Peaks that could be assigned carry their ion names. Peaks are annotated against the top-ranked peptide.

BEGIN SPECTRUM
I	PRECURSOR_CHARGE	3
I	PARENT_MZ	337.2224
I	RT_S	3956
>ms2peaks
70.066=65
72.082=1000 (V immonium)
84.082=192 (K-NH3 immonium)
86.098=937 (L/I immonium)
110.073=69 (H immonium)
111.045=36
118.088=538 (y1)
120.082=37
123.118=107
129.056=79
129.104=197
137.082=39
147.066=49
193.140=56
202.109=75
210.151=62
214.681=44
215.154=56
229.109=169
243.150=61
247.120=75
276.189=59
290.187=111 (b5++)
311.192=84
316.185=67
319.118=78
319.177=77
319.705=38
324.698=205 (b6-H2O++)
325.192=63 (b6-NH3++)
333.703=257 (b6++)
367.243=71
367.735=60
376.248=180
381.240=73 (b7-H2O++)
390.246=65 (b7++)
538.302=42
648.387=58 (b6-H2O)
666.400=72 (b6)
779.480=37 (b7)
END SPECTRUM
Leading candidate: KLLSHSLLV
How sure: 99%
Mods: none
Chemical formula: C47H84N12O12
Calculated monoisotopic mass: 1008.6332 Da
Mass error: +12.1 ppm
Cleavages seen: 4 of 8
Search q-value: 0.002
Order taken from the database: K1-H5

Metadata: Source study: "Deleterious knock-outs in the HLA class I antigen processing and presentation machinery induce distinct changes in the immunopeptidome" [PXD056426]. Derived from Homo sapiens. Digestion protocol: none (no protease). Mass spectrometer: Q Exactive HF. Fragmentation method: HCD.